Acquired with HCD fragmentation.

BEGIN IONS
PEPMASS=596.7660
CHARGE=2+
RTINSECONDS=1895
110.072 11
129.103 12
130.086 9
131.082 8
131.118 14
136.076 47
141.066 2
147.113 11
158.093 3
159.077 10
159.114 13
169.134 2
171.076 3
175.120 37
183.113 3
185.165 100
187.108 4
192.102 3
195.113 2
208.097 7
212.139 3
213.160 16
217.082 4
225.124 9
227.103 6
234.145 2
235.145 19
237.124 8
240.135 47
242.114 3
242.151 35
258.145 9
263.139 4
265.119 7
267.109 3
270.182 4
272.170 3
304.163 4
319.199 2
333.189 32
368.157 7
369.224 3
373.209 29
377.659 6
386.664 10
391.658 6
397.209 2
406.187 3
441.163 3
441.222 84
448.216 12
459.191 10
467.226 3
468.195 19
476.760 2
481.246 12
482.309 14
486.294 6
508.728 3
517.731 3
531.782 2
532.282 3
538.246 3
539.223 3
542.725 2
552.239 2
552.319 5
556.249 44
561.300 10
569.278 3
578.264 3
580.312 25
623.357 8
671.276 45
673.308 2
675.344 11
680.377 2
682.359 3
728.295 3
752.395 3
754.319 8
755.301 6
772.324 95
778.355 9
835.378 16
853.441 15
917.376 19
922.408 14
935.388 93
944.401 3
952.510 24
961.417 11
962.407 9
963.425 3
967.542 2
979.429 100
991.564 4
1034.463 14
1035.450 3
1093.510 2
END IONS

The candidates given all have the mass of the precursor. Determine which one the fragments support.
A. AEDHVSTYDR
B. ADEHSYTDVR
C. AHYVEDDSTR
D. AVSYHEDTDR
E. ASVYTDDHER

Pick E, ASVYTDDHER.

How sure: 0.99
Ion assignments:
- 110.07: imm(H)
- 131.08: a2+
- 136.08: imm(Y)
- 141.07: b2-H2O+
- 158.09: y1-NH3+
- 159.08: b2+
- 159.11: int. SV-CO
- 175.12: y1+
- 187.11: int. SV
- 217.08: int. TD
- 235.15: int. VY-CO
- 237.12: int. YT-CO
- 240.14: b3-H2O+
- 258.15: b3+
- 263.14: int. VY
- 265.12: int. YT
- 267.11: int. HE
- 304.16: y2+
- 377.66: y6-H2O++
- 386.66: y6++
- 441.22: y3+
- 459.19: y7-H2O++
- 468.20: y7++
- 508.73: y8-H2O++
- 517.73: y8++
- 539.22: y4-NH3+
- 552.24: y9-H2O++
- 556.25: y4+
- 671.28: y5+
- 754.32: y6-H2O+
- 755.30: y6-NH3+
- 772.32: y6+
- 917.38: y7-H2O+
- 935.39: y7+
- 1034.46: y8+